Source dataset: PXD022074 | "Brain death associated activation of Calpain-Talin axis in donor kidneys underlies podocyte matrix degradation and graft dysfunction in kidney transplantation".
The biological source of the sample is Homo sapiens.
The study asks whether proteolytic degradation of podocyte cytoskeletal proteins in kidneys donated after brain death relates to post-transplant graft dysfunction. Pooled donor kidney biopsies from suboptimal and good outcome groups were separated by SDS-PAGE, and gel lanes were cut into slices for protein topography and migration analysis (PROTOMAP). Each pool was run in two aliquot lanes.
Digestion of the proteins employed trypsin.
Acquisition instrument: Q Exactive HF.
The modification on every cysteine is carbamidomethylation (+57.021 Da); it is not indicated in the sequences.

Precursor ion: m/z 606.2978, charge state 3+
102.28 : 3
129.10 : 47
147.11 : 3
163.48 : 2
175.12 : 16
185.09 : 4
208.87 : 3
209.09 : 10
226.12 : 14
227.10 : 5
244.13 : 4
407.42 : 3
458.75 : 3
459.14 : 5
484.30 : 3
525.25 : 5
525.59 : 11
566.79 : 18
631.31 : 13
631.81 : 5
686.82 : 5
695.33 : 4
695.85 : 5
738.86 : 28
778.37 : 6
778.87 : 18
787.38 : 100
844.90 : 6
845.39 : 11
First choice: KDPSQESEENTAAVRR
Probability correct: 99%
Modified residues: none | Molecular formula: C72H121N25O30 | Calculated mass: 1815.8711 Da | Precursor error: +0.2 ppm | Intensity explained: 68% | Backbone bonds with an ion: 8 of 15 | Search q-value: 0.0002 | Measured neutral mass: 1815.872 Da | Order not shown by the fragments: S7-E8, E9-R15
What each peak is: 787.38 y(14)++, 738.86 y(13)++, 566.79 y(10)++, 778.87 y(14)-NH3++, 175.12 y(1), 226.12 b(2)-H2O, 631.31 y(11)++, 778.37 y(14)-H2O++, 844.90 y(15)++, 686.82 y(12)-NH3++, 227.10 b(2)-NH3, 244.13 b(2), 695.33 y(12)++, 185.09 internal PS, 458.75 y(8)++, 484.30 y(4)-NH3